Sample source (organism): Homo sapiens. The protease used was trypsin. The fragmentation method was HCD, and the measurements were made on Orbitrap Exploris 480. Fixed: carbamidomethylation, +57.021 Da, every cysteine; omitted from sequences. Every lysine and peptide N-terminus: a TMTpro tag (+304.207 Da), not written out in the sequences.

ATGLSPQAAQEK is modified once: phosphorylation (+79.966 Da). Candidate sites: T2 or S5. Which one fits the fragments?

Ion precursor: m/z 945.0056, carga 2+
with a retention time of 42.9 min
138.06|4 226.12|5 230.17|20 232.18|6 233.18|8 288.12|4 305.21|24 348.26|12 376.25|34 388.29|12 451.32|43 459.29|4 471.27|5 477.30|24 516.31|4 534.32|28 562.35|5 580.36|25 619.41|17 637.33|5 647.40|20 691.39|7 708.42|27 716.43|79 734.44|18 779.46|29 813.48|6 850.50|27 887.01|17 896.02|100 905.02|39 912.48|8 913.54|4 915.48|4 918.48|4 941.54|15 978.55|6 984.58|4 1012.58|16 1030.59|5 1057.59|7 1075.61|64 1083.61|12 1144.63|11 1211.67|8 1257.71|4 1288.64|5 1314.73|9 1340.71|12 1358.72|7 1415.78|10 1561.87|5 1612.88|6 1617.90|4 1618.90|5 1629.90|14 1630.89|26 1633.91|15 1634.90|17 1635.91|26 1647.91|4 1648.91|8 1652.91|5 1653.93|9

b2 at 477.30, b3 at 534.32 and b4 at 647.40 can be matched with the modification on S5, but not with it on T2. The site is S5, that is, ATGLS(+79.97)PQAAQEK.

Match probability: 99%
Fragment assignments:
  226.12 internal PQ
  305.21 cleaved tag
  348.26 a1
  376.25 b1
  451.32 y1
  459.29 b2-H2O
  477.30 b2
  516.31 b3-H2O
  534.32 b3
  562.35 y2-H2O
  580.36 y2
  619.41 a4
  647.40 b4
  691.39 y3-NH3
  708.42 y3
  716.43 b5-H3PO4
  779.46 y4
  813.48 b6-H3PO4
  850.50 y5
  896.02 precursor-H3PO4 2+
  941.54 b7-H3PO4
  978.55 y6
  1012.58 b8-H3PO4
  1057.59 y7-H2O
  1075.61 y7
  1083.61 b9-H3PO4
  1144.63 y8-H3PO4
  1211.67 b10-H3PO4
  1257.71 y9-H3PO4
  1314.73 y10-H3PO4
  1340.71 b11-H3PO4
  1415.78 y11-H3PO4